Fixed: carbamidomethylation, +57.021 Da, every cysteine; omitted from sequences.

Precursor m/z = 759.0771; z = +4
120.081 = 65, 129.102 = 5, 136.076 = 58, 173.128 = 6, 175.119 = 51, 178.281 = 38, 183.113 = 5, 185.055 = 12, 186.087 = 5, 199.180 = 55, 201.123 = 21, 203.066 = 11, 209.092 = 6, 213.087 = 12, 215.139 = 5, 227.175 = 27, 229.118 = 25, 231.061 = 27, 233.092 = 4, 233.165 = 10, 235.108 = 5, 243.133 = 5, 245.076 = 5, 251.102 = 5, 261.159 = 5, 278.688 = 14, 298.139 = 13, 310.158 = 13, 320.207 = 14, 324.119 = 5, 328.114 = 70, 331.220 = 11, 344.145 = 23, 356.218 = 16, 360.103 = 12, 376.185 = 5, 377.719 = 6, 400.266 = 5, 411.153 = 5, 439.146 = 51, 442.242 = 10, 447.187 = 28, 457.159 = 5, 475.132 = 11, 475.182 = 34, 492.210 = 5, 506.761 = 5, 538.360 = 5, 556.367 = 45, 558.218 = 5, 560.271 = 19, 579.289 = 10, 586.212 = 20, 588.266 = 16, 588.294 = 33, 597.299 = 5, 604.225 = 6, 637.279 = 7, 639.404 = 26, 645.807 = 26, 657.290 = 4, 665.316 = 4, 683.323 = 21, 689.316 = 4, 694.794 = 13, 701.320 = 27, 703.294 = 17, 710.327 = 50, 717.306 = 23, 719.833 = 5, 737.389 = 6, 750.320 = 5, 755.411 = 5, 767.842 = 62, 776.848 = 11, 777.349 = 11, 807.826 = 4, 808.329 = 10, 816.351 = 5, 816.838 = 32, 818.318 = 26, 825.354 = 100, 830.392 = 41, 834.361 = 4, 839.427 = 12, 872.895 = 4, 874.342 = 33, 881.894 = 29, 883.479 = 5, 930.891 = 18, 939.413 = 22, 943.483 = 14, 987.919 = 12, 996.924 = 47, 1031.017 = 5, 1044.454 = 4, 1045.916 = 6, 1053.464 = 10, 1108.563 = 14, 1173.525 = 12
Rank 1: IIEPDDFLDDLDDEDYEEDT[Phospho]PKRR
Est. probability: 99%
Mods: phosphorylation on T20
Calculated monoisotopic mass: 3032.2812 Da
Precursor mass error: -0.6 ppm
Cleavages seen: 12 of 23
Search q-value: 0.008
Protein's organism: Mus musculus
Precursor neutral mass: 3032.279 Da
Fragment annotation: F immonium = 120.08; Y immonium = 136.08; y1 = 175.12; a2 = 199.18; LD-CO internal = 201.12; DD-CO internal = 203.07; PD internal = 213.09; IE-CO internal = 215.14; b2 = 227.18; LD internal = 229.12; DD internal = 231.06; FL-CO internal = 233.17; IE internal = 243.13; DE internal = 245.08; FL internal = 261.16; y4++ = 278.69; y5-H3PO4++ = 320.21; PDD internal = 328.11; y2 = 331.22; LDD internal = 344.15; b3 = 356.22; DDE internal = 360.10; DFL internal = 376.19; y6-H3PO4++ = 377.72; y7-H3PO4++ = 442.24; EPDD internal = 457.16; DDED internal = 475.13; PDDF internal = 475.18; y8-H3PO4++ = 506.76; y4-H2O = 538.36; y4 = 556.37; PDDFL internal = 588.27; y9-H3PO4++ = 588.29; y9++ = 637.28; y5-H3PO4 = 639.40; y10-H3PO4++ = 645.81; b6-H2O = 665.32; b6 = 683.32; y10++ = 694.79; PDDFLD internal = 703.29; y11-H3PO4++ = 710.33; y12-H3PO4++ = 767.84; y12-H2O++ = 807.83; y13-H3PO4++ = 825.35; b7 = 830.39; y13++ = 874.34; y14-H3PO4++ = 881.89; y7-H3PO4 = 883.48; y14++ = 930.89; y15-H3PO4++ = 939.41; b8 = 943.48; y16-H3PO4++ = 996.92; y16++ = 1045.92; y17-H3PO4++ = 1053.46; b10 = 1173.53

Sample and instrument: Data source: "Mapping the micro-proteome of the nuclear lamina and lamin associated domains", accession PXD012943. Species sampled: Mus musculus. Nuclei isolated, lysed in urea, trypsin digested, biotinylated peptides enriched with anti-biotin antibody (BioSITe), C18 desalted; nanoLC-MS/MS on Orbitrap Fusion Lumos, 95 min gradient, HCD. Proteolytic enzyme: trypsin. Fragmentation = HCD.